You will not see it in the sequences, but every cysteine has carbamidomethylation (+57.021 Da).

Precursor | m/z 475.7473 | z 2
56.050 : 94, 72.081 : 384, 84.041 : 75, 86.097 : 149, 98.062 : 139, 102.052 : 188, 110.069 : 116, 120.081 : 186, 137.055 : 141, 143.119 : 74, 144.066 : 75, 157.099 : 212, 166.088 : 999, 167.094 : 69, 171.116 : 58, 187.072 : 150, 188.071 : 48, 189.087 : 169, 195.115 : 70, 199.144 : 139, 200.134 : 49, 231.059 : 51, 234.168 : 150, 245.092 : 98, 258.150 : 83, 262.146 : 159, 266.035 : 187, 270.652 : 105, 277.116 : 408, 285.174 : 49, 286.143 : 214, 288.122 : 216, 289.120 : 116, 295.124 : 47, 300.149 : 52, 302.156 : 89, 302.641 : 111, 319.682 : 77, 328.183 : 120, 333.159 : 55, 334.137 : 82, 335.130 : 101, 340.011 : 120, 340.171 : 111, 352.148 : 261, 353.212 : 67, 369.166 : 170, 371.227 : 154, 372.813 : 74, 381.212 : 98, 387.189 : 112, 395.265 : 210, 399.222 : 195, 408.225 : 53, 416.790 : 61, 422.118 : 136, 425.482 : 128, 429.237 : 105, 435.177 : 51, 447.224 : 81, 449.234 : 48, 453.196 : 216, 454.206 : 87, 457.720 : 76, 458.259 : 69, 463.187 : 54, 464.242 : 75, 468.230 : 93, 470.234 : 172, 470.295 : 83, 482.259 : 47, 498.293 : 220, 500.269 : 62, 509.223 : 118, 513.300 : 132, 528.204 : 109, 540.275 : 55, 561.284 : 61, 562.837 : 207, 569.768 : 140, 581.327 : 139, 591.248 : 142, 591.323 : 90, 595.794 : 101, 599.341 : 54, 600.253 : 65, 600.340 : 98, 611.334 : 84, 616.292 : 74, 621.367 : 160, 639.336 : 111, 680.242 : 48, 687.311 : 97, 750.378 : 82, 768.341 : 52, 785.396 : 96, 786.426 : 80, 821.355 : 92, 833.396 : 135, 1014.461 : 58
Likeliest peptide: VADIVTGEF (prob. 0.90)
Mods: none
Theoretical neutral mass: 949.4757 Da
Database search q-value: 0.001
Protein: ABC transporter substrate-binding protein (HFX_1692, I3R588)
Protein positions: 387-395
Taxon: Haloferax mediterranei
Neutral mass: 949.480 Da
Ion assignments:
| m/z | ion |
|---|---|
| 72.08 | immonium V |
| 86.10 | immonium L/I |
| 120.08 | immonium F |
| 143.12 | a2 |
| 166.09 | y1 |
| 258.15 | a3 |
| 277.12 | y2-H2O |
| 286.14 | b3 |
| 295.12 | y2 |
| 328.18 | internal-DIV |
| 334.14 | y3-H2O |
| 352.15 | y3 |
| 371.23 | a4 |
| 381.21 | b4-H2O |
| 387.19 | internal-VTGE |
| 399.22 | b4 |
| 453.20 | y4 |
| 470.30 | a5 |
| 498.29 | b5 |
| 581.33 | b6-H2O |
| 599.34 | b6 |
| 785.40 | b8 |
| 833.40 | y8-H2O |

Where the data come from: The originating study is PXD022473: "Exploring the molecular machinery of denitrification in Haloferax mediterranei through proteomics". This one is from Haloferax mediterranei ATCC 33500. Sample details: strain: R-4 (ATCC 33500); material: membrane fraction (detergent micelles); genotype: wild type; treatment: anaerobic with 50 mM nitrate (denitrifying); time: 6 days anaerobic incubation; medium: 20% salt water with 0.5% yeast extract; extract: Triton X-100 solubilised membrane proteins; method: reversed-phase peptide LC, positive ESI QTOF, Auto MS/MS. Digestion of the proteins employed trypsin. The method of fragmentation was CID.